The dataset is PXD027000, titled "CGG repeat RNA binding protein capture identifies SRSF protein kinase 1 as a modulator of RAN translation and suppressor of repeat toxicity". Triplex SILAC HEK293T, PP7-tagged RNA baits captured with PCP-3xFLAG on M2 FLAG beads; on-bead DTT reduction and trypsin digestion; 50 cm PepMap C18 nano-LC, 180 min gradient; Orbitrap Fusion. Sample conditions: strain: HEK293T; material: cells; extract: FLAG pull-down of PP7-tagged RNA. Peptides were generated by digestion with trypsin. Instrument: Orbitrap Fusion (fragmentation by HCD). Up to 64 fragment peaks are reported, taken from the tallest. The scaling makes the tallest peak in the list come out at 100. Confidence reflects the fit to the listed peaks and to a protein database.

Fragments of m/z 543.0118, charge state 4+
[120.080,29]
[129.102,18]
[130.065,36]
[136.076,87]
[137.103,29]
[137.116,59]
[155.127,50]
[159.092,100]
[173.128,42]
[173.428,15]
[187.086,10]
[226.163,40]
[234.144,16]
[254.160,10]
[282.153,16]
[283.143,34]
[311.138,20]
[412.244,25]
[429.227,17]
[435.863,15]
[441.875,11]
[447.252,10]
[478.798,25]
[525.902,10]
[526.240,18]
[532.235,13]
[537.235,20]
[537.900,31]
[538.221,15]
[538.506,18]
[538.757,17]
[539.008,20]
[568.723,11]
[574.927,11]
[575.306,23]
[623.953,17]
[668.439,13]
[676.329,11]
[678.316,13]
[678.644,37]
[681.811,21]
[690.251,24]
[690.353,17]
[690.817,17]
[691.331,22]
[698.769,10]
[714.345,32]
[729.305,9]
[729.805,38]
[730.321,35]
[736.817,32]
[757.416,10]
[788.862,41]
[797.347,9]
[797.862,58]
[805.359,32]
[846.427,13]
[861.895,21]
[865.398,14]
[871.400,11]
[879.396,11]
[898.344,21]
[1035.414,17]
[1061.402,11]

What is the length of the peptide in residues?
It has 17 residues.

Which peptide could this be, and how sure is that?
K(+8.01)YFLHDDR(+10.01)DDGVDYWAK(+8.01)
Conf.: confident

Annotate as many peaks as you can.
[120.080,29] F immonium
[129.102,18] none
[130.065,36] none
[136.076,87] Y immonium
[137.103,29] none
[137.116,59] y1-H2O
[155.127,50] y1
[159.092,100] W immonium
[173.128,42] none
[173.428,15] none
[187.086,10] none
[226.163,40] y2
[234.144,16] none
[254.160,10] none
[282.153,16] none
[283.143,34] YF-CO internal
[311.138,20] YF internal
[412.244,25] y3
[429.227,17] none
[435.863,15] none
[441.875,11] b10+++
[447.252,10] b3
[478.798,25] none
[525.902,10] none
[526.240,18] none
[532.235,13] none
[537.235,20] y13+++
[537.900,31] none
[538.221,15] none
[538.506,18] parent-H2O++++
[538.757,17] parent-NH3++++
[539.008,20] parent-NH3++++ M+1
[568.723,11] none
[574.927,11] y14+++
[575.306,23] y4
[623.953,17] y15+++
[668.439,13] none
[676.329,11] none
[678.316,13] y16+++
[678.644,37] none
[681.811,21] b11-H2O++
[690.251,24] none
[690.353,17] none
[690.817,17] b11++
[691.331,22] none
[698.769,10] none
[714.345,32] none
[729.305,9] none
[729.805,38] none
[730.321,35] none
[736.817,32] y12++
[757.416,10] none
[788.862,41] b13-H2O++
[797.347,9] none
[797.862,58] b13++
[805.359,32] y13++
[846.427,13] y7
[861.895,21] y14++
[865.398,14] none
[871.400,11] none
[879.396,11] b14++
[898.344,21] none
[1035.414,17] none
[1061.402,11] none

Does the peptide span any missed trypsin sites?
No site was missed.

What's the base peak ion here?
m/z 159.092, ion W immonium, the immonium ion of tryptophan.